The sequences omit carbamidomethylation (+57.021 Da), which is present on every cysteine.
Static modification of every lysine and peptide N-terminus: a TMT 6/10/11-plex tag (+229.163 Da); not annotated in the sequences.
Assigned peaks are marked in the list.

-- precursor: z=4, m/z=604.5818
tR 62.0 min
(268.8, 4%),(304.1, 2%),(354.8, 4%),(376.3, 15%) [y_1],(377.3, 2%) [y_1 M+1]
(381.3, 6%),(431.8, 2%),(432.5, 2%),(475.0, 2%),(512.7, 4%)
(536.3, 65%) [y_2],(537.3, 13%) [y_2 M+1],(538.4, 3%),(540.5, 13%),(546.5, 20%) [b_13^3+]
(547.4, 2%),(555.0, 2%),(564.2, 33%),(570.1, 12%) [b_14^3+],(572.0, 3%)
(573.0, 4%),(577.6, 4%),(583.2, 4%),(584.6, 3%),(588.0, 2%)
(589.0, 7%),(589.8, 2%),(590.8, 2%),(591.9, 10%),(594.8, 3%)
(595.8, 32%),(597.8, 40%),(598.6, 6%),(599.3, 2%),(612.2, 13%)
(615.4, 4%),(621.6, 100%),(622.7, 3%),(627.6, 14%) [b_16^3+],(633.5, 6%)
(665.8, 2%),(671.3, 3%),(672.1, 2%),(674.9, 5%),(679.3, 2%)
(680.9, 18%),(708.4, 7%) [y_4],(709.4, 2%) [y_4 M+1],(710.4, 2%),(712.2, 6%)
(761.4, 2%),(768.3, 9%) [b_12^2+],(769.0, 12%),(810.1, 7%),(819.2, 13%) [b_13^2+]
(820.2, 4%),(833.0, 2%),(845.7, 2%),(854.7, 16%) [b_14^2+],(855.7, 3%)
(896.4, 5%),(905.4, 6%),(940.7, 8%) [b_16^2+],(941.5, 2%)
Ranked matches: {"ETHSVDRLPSALTATACK": "99%"}
PTMs: only the fixed ones; Elemental formula: C97[13C]8H177N27[15N]2O33S; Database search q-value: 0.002; Taxon: Homo sapiens; Measured neutral mass: 2414.298 Da; Order taken from the database: E1-L12, T15-A16

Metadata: Origin (species): Homo sapiens. The peptides come from proteins digested with trypsin. Instrument: Orbitrap Fusion Lumos; fragmentation: CID. Fragment masses are of low resolution, good to about 0.5 m/z.